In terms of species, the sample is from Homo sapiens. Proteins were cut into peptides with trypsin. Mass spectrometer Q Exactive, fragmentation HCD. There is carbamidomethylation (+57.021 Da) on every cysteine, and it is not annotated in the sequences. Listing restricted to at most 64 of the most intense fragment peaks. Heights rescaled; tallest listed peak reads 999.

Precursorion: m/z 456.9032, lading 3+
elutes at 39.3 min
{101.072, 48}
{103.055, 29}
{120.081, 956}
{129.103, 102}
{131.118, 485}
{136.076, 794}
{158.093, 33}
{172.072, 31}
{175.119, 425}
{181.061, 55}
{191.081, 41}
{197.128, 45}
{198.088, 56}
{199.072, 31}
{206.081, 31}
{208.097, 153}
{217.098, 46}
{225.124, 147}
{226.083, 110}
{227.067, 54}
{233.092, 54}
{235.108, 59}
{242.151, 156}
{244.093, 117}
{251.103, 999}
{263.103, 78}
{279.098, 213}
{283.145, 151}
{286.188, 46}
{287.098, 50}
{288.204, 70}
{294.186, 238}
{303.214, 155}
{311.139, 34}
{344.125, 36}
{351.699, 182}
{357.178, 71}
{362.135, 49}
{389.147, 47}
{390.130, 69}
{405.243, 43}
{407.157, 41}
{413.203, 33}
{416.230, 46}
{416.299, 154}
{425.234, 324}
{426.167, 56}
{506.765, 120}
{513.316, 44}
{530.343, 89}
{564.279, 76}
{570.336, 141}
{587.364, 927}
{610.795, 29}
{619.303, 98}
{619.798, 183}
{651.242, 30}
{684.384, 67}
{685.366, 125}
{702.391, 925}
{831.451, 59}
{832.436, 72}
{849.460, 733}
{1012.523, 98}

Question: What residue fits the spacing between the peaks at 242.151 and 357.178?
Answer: Gap of 115.027 observed, consistent with residue mass 115.027 for aspartate (D).

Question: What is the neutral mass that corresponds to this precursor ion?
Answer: 1367.688 Da, i.e. (m/z − 1.00728) × 3.

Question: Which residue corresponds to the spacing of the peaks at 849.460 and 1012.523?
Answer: Spacing 163.063 -> tyrosine (Y), residue mass 163.063.

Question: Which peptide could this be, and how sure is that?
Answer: LQDYFDGNLKR
Est. probability: 0.99

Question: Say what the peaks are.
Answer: y1 (175.119), y2 (303.214), y3 (416.299), y4 (530.343), y5 (587.364), y5++ (294.186), y6 (702.391), y6++ (351.699), y7 (849.460), y7++ (425.234), y8 (1012.523), y8++ (506.765), y9++ (564.279), b2 (242.151), b3 (357.178), y1-NH3 (158.093), y2-NH3 (286.188), y4-NH3 (513.316), y5-NH3 (570.336), y6-H2O (684.384), y6-NH3 (685.366), y7-H2O (831.451), y7-NH3 (832.436), y7-H2O++ (416.230), y10-H2O++ (619.303), y10-NH3++ (619.798), b2-NH3 (225.124), internal GN (172.072), internal FD-CO (235.108), internal QD (244.093), internal DY-CO (251.103), internal FD (263.103), internal DY (279.098), internal YF-CO (283.145), internal DGN (287.098), internal YF (311.139), internal QDY (407.157), internal DYF (426.167), imm Q (101.072), imm F (120.081), imm Y (136.076)

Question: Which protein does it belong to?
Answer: Protein disulfide-isomerase A3 (PDIA3, P30101), residues 353 to 363.